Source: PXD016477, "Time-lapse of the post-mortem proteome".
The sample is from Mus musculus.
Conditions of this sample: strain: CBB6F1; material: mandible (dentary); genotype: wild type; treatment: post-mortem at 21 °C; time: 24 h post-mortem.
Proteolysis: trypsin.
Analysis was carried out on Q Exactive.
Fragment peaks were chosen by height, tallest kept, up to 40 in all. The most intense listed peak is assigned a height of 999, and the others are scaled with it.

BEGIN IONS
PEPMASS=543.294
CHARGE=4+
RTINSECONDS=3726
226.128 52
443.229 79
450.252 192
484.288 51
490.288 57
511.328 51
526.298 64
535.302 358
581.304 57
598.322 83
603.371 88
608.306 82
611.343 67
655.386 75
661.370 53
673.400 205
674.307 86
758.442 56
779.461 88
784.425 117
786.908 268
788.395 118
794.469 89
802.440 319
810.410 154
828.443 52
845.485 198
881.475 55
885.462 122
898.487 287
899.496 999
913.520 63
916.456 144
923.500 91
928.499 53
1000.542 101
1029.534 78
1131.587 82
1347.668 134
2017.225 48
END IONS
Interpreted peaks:
673.40: y5
802.44: y6 +E
899.50: y7 +P
450.25: y7^2
1000.54: y8 +T
1131.59: y9 +M
1347.67: y11 +SE
786.91: y13^2 +PK
655.39: y5-H2O
784.43: y6-H2O
Suggested sequence: (ac)-SLLNKPKSEMTPEELQKR
Confidence: high, 90%
Other possibilities: none
Calculated monoisotopic mass: 2169.1464 Da | Explained intensity: 46% | Bond coverage: 7 of 17 | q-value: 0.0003 | Protein match: Small nuclear ribonucleoprotein Sm D2 (Snrpd2, P62317) | Location: 2-19 | Protein's organism: Mus musculus | Stretches of unproven order: S1-K5, P6-K7, S8-E9, E14-R18